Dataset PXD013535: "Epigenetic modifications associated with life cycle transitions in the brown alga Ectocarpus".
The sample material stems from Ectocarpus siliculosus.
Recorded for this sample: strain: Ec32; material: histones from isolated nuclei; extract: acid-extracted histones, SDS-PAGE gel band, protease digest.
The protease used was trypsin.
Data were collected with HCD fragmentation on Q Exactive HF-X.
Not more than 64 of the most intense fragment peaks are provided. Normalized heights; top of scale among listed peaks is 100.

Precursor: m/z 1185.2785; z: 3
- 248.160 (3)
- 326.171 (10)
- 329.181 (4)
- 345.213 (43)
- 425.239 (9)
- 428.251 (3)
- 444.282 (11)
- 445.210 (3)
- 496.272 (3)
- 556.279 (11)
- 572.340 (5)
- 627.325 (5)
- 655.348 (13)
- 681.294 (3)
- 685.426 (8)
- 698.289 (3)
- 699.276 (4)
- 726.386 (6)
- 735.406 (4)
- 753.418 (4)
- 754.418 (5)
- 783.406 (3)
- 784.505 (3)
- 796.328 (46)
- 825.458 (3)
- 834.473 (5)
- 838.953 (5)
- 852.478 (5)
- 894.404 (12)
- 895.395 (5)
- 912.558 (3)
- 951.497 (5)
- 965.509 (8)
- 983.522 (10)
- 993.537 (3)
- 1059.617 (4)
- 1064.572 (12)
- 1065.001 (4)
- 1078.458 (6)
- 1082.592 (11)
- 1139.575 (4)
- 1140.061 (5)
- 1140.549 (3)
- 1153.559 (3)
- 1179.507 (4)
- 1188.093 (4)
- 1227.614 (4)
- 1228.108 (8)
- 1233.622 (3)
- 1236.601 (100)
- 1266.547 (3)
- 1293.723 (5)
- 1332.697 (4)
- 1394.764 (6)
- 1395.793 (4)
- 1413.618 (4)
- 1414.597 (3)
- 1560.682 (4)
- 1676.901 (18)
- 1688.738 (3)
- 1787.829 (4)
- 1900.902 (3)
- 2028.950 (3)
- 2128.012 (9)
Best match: VGSIAPIDVMVPPGPTGC[+71.0371]DPGQTSFFQVLQVPTK
Confidence: moderate, 65%
Not ruled out: none
Ions assigned:
1236.601: y23++
345.213: y3
1676.901: y15
655.348: PIDVMV internal
1064.572: b11-H2O
1082.592: b11
444.282: y4
556.279: PIDVM internal
983.522: b10
326.171: PID internal
425.239: PIDV internal
965.509: b10-H2O
1228.108: y23-NH3++
685.426: y6
1394.764: y12
838.953: y15++
834.473: b9-H2O
852.478: b9
572.340: y5
1293.723: y11
1188.093: y22++
1059.617: y9
1227.614: y23-H2O++
735.406: b8-H2O
329.181: GSIA internal
753.418: b8
1139.575: y21++
248.160: y2
428.251: b5
912.558: y8
445.210: DVMV internal